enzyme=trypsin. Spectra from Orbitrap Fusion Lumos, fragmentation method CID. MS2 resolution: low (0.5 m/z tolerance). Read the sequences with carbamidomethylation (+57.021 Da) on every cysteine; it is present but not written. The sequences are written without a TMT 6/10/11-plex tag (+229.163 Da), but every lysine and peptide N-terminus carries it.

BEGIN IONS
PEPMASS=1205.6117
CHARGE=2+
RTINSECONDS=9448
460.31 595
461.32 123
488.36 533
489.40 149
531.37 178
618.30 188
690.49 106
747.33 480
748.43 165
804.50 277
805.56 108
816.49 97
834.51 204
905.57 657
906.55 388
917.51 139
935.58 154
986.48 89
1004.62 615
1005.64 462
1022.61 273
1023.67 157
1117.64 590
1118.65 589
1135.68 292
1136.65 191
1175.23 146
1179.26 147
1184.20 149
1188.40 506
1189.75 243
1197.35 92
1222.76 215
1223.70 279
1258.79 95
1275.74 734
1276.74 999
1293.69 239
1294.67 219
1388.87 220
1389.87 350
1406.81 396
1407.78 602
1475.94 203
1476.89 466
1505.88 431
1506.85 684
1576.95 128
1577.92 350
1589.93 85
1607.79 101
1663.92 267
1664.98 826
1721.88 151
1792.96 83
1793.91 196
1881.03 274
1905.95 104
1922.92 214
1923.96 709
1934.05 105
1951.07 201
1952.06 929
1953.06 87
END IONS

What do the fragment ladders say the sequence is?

The precursor appears at m/z 1205.6117 with charge 2+; its neutral mass is 2409.209 Da.

Take water plus a proton (19.018) as the start and read the y series from the C-terminus:
y ion 488.36: +469.34 = an unresolved gap
y ion 690.49: +202.13 = possibly A + M, or D + S, or T + T
y ion 804.50: +114.01 = N
y ion 905.57: +101.07 = T
y ion 1004.62: +99.05 = V
y ion 1117.64: +113.02 = L/I
y ion 1275.74: +158.10 = possibly A + S, or G + T
y ion 1388.87: +113.13 = L/I
y ion 1475.94: +87.07 = S
y ion 1576.95: +101.01 = T
y ion 1663.92: +86.97 = S
y ion 1792.96: +129.04 = E
y ion 1951.07: +158.11 = possibly A + S, or G + T
Subtract the last y ion from the whole peptide (MH+): 459.15 = possibly D + D, or E + T, or M + V, after taking off the terminal +229.16

b ions in order from the N-terminus, measured from a proton (1.007):
b2 460.31: +459.30 = possibly D + D, or E + T, or M + V, after taking off the terminal +229.16
b3 531.37: +71.06 = A
b4 618.30: +86.93 = S
b5 747.33: +129.03 = E
b6 834.51: +87.18 = S
b7 935.58: +101.07 = T
b8 1022.61: +87.03 = S
b9 1135.68: +113.07 = L/I
b10 1222.76: +87.08 = S
b11 1293.69: +70.93 = A
b12 1406.81: +113.12 = L/I
b13 1505.88: +99.07 = V
b ion 1922.92: +417.04 = an unresolved gap
Last b ion to MH+ minus water: 469.29 = an unresolved gap

Partial sequence: {459.30}ASESTSLSALVTN{202.13}{469.34}. Leu and Ile weigh the same, so both are written L.

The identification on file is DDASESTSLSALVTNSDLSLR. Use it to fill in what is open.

Gap 459.30 -> (tmt)-DD (459.217)
Gap 202.13 -> SD (202.059)
Gap 469.34 -> LSLR (469.301)
Its calculated mass is 2409.207 Da, and the precursor gives 2409.209.

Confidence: 99%
Fragment ions:
y4 488.36
y6 690.49
y7 804.50
y8 905.57
y9 1004.62
y10 1117.64
y12 1275.74
y13 1388.87
y14 1475.94
y15 1576.95
y16 1663.92
y17 1792.96
y19 1951.07
b2 460.31
b3 531.37
b4 618.30
b5 747.33
b6 834.51
b7 935.58
b8 1022.61
b9 1135.68
b10 1222.76
b11 1293.69
b12 1406.81
b13 1505.88
b17 1922.92
y12-NH3 1258.79
y19-NH3 1934.05
b6-H2O 816.49
b7-H2O 917.51
b17-NH3 1905.95
b2 13C 461.32
y4 13C 489.40
b5 13C 748.43
y7 13C 805.56
y8 13C 906.55
y9 13C 1005.64
b8 13C 1023.67
b9 13C 1136.65
b11 13C 1294.67